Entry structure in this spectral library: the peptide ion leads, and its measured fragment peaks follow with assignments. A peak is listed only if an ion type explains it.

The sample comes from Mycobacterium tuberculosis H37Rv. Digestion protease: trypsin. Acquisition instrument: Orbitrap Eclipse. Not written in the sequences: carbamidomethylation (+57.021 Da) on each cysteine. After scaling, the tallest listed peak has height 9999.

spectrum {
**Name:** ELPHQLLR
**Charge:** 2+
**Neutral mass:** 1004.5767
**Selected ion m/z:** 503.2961
m/z intensità assegnazione
110.071 1739 imm. H
175.119 6067 y1
215.139 5833 a2
333.707 8627 y5^2+
382.233 9999 y6^2+
529.348 6132 y4
666.406 4091 y5
763.458 6925 y6
}
Confidence in the match: high, 99%

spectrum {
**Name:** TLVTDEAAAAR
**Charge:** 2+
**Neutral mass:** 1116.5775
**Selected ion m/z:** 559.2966
m/z intensità assegnazione
173.129 475 int VT-CO
175.119 737 y1
183.113 262 int VT-H2O
187.144 9999 a2
201.124 572 int VT
215.139 5112 b2
314.209 623 b3
317.194 366 y3
388.231 690 y4
459.269 1557 y5
588.312 2375 y6
703.339 3257 y7
786.379 247 y8-H2O
804.386 9706 y8
885.442 351 y9-H2O
903.454 8437 y9
}
Confidence in the match: high, 99%